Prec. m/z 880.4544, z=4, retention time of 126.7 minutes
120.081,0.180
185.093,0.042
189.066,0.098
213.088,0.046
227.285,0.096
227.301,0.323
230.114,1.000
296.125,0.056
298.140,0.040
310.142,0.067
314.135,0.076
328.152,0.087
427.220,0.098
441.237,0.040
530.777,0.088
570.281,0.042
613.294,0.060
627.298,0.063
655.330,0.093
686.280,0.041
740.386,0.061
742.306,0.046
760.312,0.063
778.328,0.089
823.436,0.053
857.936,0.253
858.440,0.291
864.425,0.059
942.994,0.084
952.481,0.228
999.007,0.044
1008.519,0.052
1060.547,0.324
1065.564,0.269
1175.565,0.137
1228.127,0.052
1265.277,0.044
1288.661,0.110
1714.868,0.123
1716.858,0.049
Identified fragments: 864.425 = y7; 1060.547 = y9 +PV; 530.777 = y9(2+); 1175.565 = y10 +D; 1288.661 = y11 +L; 1714.868 = y15; 857.936 = y15(2+); 942.994 = y17(2+) +GI; 823.436 = b7; 952.481 = b8 +E; 1065.564 = b9 +I; 999.007 = y18-17(2+); 296.125 = int. PSE-18; 310.142 = int. PTE-18; 314.135 = int. PSE; 328.152 = int. PTE; 427.220 = int. IPSE; 441.237 = int. EIPT; 570.281 = int. PTEIE; 627.298 = int. PTEIEG; 655.330 = int. PSEILD; 120.081 = immonium F; 858.440 = y15(2+)+i
Assignment: KTEIFGFEIPTEIEGIPSEILDPVNSWSDKK (good)
PTMs: none; Molecular formula: C161H248N36O52; Mass error: +0.5 ppm; Intensity explained: 57%; Bonds covered: 9 of 30; Measured neutral mass: 3517.788 Da

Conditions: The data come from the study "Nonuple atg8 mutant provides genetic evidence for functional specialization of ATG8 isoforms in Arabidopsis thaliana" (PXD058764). Sample source (organism): Arabidopsis thaliana. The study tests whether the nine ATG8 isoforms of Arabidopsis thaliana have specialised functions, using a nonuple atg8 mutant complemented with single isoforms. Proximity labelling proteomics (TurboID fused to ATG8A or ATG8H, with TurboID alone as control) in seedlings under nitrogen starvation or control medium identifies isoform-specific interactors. Recorded for this sample: strain: Col-0; material: seedlings, 7-day-old; extract: streptavidin pull-down of biotinylated proteins, on-bead trypsin digest. The digestion used trypsin. Setup: Orbitrap Exploris 480, HCD.